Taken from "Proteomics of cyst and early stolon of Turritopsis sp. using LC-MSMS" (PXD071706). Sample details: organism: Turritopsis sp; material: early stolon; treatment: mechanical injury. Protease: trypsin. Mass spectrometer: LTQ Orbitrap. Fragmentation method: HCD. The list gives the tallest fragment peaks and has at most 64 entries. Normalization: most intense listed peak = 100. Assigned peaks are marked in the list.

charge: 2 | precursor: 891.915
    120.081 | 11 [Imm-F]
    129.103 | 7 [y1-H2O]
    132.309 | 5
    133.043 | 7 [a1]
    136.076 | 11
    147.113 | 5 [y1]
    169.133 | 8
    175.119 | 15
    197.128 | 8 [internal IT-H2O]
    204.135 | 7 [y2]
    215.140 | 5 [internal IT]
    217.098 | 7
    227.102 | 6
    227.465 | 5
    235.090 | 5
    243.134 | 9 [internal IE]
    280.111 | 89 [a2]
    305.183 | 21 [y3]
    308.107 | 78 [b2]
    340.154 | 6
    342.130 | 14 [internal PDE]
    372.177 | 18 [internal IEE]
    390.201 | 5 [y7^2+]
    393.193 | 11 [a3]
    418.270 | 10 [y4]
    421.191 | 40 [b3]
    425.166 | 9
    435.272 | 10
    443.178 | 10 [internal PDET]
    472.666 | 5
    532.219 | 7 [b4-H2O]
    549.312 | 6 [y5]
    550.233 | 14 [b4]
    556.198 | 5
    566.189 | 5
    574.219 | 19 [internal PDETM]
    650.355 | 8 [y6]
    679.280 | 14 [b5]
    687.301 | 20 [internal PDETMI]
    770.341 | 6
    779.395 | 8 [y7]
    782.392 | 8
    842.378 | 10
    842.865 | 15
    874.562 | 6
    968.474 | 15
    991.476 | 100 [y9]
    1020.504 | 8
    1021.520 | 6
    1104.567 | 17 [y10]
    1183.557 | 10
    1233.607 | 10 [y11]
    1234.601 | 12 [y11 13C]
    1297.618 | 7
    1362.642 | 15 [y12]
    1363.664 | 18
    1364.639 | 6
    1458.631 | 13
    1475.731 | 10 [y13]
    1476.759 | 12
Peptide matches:
1. C[Carbamidomethyl]FIEEIPDETMITGK, probability 90%
PTMs: carbamidomethylation on C1
Molecular formula: C77H123N17O27S2
Bond coverage: 12 of 14